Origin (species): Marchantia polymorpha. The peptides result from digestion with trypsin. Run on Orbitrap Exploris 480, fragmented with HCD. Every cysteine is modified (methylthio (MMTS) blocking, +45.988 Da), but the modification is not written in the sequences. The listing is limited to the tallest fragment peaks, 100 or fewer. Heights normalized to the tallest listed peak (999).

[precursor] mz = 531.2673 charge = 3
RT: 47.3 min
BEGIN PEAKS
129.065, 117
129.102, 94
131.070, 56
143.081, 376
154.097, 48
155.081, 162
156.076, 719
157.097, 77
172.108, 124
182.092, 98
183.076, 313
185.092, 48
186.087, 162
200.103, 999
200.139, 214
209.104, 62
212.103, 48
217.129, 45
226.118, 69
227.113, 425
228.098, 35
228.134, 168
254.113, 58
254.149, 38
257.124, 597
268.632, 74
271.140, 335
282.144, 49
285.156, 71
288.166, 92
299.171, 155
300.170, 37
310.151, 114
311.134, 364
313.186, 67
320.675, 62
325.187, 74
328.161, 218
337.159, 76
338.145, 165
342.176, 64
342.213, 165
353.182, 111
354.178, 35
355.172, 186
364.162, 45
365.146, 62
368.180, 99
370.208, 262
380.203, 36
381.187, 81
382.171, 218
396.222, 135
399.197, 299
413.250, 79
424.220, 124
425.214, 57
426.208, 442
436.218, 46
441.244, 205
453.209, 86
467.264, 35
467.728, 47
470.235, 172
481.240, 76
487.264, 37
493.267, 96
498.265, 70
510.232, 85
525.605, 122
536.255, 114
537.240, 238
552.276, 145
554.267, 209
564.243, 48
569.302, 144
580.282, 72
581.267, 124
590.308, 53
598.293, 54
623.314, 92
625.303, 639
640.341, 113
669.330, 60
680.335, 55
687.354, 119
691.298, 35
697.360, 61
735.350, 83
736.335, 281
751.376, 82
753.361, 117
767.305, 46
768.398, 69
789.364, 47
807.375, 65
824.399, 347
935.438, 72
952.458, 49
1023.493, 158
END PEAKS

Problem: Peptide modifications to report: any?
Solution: None to report.

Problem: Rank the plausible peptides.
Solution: AANLAQAQAQAQAQAH 0.99

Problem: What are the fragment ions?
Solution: b2 (143.08), y1 (156.08), int(AQ-CO) (172.11), int(AN) (186.09), int(AQ) (200.10), int(NL-CO) (200.14), y2-H2O (209.10), y2 (227.11), int(NL) (228.13), b3 (257.12), int(AQA) (271.14), int(ANL) (299.17), int(LAQ) (313.19), int(QAQ) (328.16), y3-H2O (337.16), y3-NH3 (338.15), a4 (342.21), b4-NH3 (353.18), y3 (355.17), b4 (370.21), int(AQAQ) (399.20), a5 (413.25), b5-NH3 (424.22), y4 (426.21), b5 (441.24), y5-NH3 (537.24), b6-NH3 (552.28), y5 (554.27), b6 (569.30), b7-NH3 (623.31), y6 (625.30), b7 (640.34), y7-NH3 (736.34), b8-NH3 (751.38), y7 (753.36), b8 (768.40), y8-NH3 (807.38), y8 (824.40), y9-NH3 (935.44), y9 (952.46), y10 (1023.49)

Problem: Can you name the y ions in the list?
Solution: y1, y2, y3, y4, y5, y6, y7, y8, y9 and y10.

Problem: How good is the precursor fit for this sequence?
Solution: m/z (calc) = 531.2694; error = -3.9 ppm.

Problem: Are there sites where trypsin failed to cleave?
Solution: Zero.